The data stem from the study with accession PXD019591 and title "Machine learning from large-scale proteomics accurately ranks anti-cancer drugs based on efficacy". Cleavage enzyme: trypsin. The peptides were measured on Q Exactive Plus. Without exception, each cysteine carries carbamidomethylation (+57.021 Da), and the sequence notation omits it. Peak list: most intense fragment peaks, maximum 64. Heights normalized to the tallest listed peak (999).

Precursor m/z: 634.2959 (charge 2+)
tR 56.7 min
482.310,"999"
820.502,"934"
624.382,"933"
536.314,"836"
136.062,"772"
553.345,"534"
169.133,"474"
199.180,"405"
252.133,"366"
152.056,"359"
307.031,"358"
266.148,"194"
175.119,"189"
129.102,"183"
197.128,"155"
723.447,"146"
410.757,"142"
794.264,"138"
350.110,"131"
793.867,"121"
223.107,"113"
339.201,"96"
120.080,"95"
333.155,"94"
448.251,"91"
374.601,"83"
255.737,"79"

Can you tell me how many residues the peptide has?
Number of residues: 11.

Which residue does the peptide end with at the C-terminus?
R, that is, arginine.

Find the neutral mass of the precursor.
Neutral mass: 1266.577 Da; formula: (m/z − 1.00728) × 2.

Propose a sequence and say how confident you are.
S(+79.97)LS(+79.97)PVAAPPLR
Confidence: 99%

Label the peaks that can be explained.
{"482.310": "y4", "820.502": "y8", "624.382": "y6", "536.314": "y5-NH3", "553.345": "y5", "169.133": "internal PV-CO", "266.148": "internal APP", "175.119": "y1", "197.128": "internal PV", "723.447": "y7", "410.757": "y8^2+", "350.110": "b3-H3PO4", "339.201": "internal PVAA"}

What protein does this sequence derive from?
Putative RNA-binding protein 15B (RBM15B, Q8NDT2), residues 265 to 275.